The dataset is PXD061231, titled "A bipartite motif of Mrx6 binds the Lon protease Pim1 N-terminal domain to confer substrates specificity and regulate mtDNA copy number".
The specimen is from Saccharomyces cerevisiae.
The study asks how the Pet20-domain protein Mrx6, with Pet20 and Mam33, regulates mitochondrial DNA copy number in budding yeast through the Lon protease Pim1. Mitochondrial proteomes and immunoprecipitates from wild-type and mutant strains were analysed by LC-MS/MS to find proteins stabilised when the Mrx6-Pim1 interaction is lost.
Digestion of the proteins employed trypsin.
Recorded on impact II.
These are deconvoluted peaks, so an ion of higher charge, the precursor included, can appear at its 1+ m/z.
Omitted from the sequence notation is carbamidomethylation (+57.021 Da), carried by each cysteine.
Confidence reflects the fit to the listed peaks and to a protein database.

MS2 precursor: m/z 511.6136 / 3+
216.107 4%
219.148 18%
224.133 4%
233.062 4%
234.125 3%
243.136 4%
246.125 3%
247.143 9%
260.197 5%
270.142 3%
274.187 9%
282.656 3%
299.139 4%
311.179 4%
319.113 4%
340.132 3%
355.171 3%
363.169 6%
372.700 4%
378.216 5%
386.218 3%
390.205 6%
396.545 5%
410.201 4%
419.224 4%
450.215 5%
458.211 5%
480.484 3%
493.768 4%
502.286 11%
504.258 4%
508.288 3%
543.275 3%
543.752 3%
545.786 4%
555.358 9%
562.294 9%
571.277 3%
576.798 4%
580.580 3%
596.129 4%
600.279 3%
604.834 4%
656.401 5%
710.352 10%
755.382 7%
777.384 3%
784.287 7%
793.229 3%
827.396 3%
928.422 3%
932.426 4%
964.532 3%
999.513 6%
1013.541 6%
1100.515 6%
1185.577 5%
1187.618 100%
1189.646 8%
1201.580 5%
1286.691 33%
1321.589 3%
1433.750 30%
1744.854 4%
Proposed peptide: VFVPNLRNDSMLK
Estimated probability: 90%
Mods: none | Molecular formula: C68H113N19O19S | Matched intensity: 46% | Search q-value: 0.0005 | Residues the ladder does not order: N5-M11, L12-K13
Interpreted peaks: 219.148 (a2+), 247.143 (b2+), 260.197 (y2+), 396.545 (y10+++), 545.786 (y9++), 710.352 (int. PNLRND), 1187.618 (y10+), 1286.691 (y11+), 1433.750 (y12+)